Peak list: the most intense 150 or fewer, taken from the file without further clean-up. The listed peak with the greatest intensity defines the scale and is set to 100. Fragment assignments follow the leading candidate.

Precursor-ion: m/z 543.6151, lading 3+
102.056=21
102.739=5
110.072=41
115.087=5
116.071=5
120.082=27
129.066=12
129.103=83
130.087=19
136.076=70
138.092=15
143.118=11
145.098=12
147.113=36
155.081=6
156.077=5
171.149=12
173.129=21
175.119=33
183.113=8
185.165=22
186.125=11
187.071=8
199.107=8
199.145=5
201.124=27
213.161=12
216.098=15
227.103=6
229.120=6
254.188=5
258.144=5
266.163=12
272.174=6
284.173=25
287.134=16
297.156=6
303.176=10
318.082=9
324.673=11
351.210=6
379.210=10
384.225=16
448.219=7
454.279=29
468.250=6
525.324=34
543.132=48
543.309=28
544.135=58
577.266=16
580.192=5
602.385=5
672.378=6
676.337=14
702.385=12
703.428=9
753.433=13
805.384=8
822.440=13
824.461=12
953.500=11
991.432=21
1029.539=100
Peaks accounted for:
- imm(E), 102.056
- imm(H), 110.072
- y(1)-H2O+, 129.103
- y(1)-NH3+, 130.087
- y(1)+, 147.113
- b(4)-NH3++, 216.098
- y(2)-H2O+, 266.163
- y(2)+, 284.173
- int. AGIH, 379.210
- b(4)-CH4SO+, 384.225
- b(4)+, 448.219
- y(4)+, 454.279
- y(9)-H2O++, 468.250
- y(5)+, 525.324
- b(5)+, 577.266
- b(6)+, 676.337
- y(7)+, 753.433
- b(7)+, 805.384
- y(8)+, 824.461
- y(9)+, 953.500
- b(9)+, 991.432
Peptide matches:
#1 KTAM[Oxidation]EVEADIAGIHK, probability 99%
Molecular formula: C69H117N19O24S | Calculated mass: 1627.8240 Da | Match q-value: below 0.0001 | Source protein: Uncharacterized protein YnbB (ynbB, P94479) | Taxon: Bacillus subtilis | Stretches of unproven order: K1-M4, G12-I13

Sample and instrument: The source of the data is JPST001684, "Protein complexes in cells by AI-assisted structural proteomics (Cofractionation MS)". The sample derives from Bacillus subtilis subsp. subtilis str. 168. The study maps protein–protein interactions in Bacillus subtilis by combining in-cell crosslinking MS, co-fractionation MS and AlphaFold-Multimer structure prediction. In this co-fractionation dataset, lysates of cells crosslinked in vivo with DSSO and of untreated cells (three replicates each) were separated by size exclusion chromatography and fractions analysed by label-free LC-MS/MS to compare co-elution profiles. Experimental condition: strain: 168. The enzyme used for digestion was trypsin. The peptides were measured on Q Exactive.